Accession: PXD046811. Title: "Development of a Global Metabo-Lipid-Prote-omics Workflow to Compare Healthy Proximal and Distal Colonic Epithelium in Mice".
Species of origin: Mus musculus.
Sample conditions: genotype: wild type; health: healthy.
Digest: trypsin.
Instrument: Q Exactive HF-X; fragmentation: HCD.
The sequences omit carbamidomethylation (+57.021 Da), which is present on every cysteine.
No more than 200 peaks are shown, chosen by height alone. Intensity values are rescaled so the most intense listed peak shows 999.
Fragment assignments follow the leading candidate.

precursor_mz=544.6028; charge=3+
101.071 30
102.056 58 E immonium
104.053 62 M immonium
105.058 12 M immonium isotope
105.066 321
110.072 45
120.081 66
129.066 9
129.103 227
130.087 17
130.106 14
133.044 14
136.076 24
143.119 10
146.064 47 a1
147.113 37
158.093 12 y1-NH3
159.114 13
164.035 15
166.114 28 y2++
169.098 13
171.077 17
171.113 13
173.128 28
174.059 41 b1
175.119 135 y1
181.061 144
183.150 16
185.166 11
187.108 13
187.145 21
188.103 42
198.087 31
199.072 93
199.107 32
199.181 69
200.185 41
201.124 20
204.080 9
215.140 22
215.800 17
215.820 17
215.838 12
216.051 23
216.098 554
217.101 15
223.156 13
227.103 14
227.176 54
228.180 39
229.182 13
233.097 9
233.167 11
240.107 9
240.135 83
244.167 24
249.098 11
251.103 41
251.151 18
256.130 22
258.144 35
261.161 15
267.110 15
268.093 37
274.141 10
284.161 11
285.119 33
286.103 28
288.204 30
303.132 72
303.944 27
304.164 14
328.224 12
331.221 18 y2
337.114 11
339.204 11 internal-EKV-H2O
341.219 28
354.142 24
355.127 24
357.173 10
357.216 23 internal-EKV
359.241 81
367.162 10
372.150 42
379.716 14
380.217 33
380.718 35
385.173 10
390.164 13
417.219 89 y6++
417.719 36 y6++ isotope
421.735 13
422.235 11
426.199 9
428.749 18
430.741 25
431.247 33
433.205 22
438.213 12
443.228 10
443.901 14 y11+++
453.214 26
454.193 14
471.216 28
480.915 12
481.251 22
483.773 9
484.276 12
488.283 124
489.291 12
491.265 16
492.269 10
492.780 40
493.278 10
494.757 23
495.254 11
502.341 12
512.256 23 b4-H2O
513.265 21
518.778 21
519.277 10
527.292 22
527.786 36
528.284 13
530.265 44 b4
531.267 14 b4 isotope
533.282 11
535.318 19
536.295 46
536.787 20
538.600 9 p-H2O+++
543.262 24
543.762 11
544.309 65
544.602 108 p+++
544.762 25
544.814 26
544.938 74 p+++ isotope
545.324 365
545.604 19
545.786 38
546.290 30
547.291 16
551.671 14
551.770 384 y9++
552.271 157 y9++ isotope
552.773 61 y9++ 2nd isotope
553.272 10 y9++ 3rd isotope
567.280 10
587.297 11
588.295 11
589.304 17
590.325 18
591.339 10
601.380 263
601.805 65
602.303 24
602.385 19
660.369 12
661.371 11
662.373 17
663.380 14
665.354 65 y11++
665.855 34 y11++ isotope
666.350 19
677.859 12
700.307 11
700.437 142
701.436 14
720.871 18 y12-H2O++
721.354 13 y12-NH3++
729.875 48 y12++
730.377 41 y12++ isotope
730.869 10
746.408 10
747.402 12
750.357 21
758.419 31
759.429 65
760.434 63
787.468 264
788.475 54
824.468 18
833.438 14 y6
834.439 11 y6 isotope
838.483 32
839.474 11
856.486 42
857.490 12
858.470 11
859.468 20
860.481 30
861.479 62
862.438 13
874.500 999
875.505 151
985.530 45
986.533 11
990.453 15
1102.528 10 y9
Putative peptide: [Acetyl]-MEKVPGDMEIERR (confidence 0.99)
Chemical formula: C67H114N20O23S2; Explained intensity: 19%; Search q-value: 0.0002; Protein: Cytoglobin (Cygb, Q9CX80); Position in protein: 1-13; Observed mass: 1630.787 Da
Likely also present: SQSSVLEAIR (2+, m/z 545.30): b2 216.098, y2 288.204, b3 303.132, y3 359.241, b4 390.164, y4 488.283, y6 700.437, y7 787.468, y8 874.500